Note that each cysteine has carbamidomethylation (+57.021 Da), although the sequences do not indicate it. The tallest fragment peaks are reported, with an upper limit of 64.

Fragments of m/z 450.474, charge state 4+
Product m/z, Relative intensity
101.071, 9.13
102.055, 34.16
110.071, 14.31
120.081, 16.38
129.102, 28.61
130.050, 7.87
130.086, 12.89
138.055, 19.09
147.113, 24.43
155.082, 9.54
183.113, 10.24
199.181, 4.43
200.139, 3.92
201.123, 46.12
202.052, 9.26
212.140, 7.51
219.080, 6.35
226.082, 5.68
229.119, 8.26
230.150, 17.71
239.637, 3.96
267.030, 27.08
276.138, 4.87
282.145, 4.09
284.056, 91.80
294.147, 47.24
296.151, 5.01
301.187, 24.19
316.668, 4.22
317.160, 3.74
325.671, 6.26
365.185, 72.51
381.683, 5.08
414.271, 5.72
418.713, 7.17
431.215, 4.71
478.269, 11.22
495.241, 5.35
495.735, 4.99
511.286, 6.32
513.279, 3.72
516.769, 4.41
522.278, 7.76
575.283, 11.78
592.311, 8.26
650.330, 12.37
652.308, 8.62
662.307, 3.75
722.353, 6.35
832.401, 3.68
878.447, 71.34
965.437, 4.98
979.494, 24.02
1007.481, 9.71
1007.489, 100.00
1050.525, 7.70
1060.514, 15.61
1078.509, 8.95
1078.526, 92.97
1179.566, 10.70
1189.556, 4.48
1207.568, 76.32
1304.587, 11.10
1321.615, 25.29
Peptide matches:
  DLQHRLDEAENLAM[Oxidation]K - confident, 98%
Mods: oxidation on M14
Ions assigned:
| m/z | ion |
|---|---|
| 147.113 | y1 |
| 294.147 | y2 |
| 365.185 | y3 |
| 478.269 | y4 |
| 239.637 | y4++ |
| 592.311 | y5 |
| 229.119 | b2 |
| 650.330 | b5 |
| 325.671 | b5++ |
| 878.447 | b7 |
| 1007.489 | b8 |
| 1078.526 | b9 |
| 1207.568 | b10 |
| 1321.615 | b11 |
| 129.102 | y1-H2O |
| 130.086 | y1-NH3 |
| 230.150 | y2-CH4SO |
| 276.138 | y2-H2O |
| 301.187 | y3-CH4SO |
| 414.271 | y4-CH4SO |
| 316.668 | b5-H2O++ |
| 317.160 | b5-NH3++ |
| 431.215 | b7-NH3++ |
| 495.241 | b8-H2O++ |
| 495.735 | b8-NH3++ |
| 1060.514 | b9-H2O |
| 1189.556 | b10-H2O |
| 1304.587 | b11-NH3 |
| 652.308 | b11-H2O++ |
| 201.123 | a2 |
| 979.494 | a8 |
| 1050.525 | a9 |
| 1179.566 | a10 |
| 219.080 | int. AM[Oxidation] |
| 522.278 | int. HRLD |
| 101.071 | immonium Q |
| 102.055 | immonium E |
| 110.071 | immonium H |

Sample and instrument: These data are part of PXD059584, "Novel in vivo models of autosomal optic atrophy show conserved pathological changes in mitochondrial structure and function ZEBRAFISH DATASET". The sample under study is from Danio rerio. Experimental condition: material: larval heads. The enzyme used for digestion was trypsin. The peptides were measured on Q Exactive. Fragment peaks have been charge-reduced to 1+ wherever their charge could be determined.